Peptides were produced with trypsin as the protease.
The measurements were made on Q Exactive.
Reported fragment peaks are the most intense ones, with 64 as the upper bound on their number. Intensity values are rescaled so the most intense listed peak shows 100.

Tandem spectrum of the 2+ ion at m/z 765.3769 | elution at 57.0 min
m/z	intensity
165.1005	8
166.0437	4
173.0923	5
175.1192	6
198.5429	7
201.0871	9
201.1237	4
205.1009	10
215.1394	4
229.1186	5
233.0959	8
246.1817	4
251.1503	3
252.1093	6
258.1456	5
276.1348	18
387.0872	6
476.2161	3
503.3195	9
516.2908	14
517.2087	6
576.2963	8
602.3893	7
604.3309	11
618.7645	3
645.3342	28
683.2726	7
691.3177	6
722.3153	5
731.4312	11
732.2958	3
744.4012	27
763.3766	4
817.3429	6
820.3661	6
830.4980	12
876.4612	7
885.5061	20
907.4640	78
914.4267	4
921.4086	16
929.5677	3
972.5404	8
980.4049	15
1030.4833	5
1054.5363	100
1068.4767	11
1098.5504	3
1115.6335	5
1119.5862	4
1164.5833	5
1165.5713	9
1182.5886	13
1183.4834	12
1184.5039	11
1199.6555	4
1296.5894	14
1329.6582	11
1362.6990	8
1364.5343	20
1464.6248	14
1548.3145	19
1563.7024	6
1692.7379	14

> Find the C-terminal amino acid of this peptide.
Arginine (R).

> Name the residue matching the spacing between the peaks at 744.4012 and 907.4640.
Difference 163.0628, in line with tyrosine (Y) (residue mass 163.0633).

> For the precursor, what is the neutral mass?
1528.739 Da, i.e. (m/z − 1.00728) × 2.

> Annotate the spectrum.
173.0923 -> a2; 175.1192 -> y1; 201.0871 -> b2; 201.1237 -> VE-CO internal; 229.1186 -> VE internal; 276.1348 -> FQ internal; 476.2161 -> b4; 516.2908 -> y4; 645.3342 -> y5; 744.4012 -> y6; 907.4640 -> y7; 1054.5363 -> y8; 1164.5833 -> y9-H2O; 1165.5713 -> y9-NH3; 1182.5886 -> y9; 1329.6582 -> y10

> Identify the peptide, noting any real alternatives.
AEFQFYVENNIR
P(correct): 0.99